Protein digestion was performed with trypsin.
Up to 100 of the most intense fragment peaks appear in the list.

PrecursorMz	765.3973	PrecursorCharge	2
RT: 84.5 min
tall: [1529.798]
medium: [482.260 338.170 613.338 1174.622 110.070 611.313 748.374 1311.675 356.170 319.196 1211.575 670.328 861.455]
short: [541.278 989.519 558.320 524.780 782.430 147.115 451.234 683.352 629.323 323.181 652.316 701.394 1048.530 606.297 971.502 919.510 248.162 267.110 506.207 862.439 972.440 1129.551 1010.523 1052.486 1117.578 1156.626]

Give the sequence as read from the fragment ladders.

The precursor ion at m/z 765.3973 carries charge 2+, so its neutral mass is 1528.780 Da.

The y ions, taken from the C-terminus, build up from water plus a proton (19.018):
y1 147.115: +128.097 = K
y2 248.162: +101.047 = T
y3 319.196: +71.034 = A
y4 482.260: +163.064 = Y
y5 611.313: +129.053 = E
y6 748.374: +137.061 = H
y7 861.455: +113.081 = L/I
y8 989.519: +128.064 = Q
y9 1174.622: +185.103 = K(+57.02)
y10 1311.675: +137.053 = H
Remainder from the last y ion to MH+: 218.11 = a gap that may be A + F (this step gives no order)

Reading from the N-terminal end, the b series starts at a proton (1.007):
b? 356.170: +355.163 = a gap, not read here
b? 541.278: +185.108 = K(+57.02)
b? 782.430: +241.152 = a gap that may be L/I + Q (this step gives no order)
b? 1048.530: +266.100 = a gap that may be E + H (this step gives no order)
b? 1211.575: +163.045 = Y
Delta mass, final b ion to full peptide (MH+ minus water): 300.20 = a gap, not read here

What the steps support is (218.11 Da)HK(+57.02)QLHEYATK; they leave the rest open. Read L as L or I.

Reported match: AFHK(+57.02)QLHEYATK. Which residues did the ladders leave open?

218.11 = AF (calculated 218.106)
Peptide mass: 1528.779 Da (calculated).

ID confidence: high
Peak labels: 110.070 immonium H | 147.115 y1 | 248.162 y2 | 267.110 internal HE | 319.196 y3 | 323.181 internal HK(+57.02) | 356.170 b3 | 451.234 b7-H2O(2+) | 482.260 y4 | 524.780 b8(2+) | 541.278 b4 | 606.297 b9(2+) | 611.313 y5 | 652.316 b5-NH3 | 683.352 b11-H2O(2+) | 748.374 y6 | 782.430 b6 | 861.455 y7 | 971.502 y8-H2O | 989.519 y8 | 1048.530 b8 | 1156.626 y9-H2O | 1174.622 y9 | 1211.575 b9 | 1311.675 y10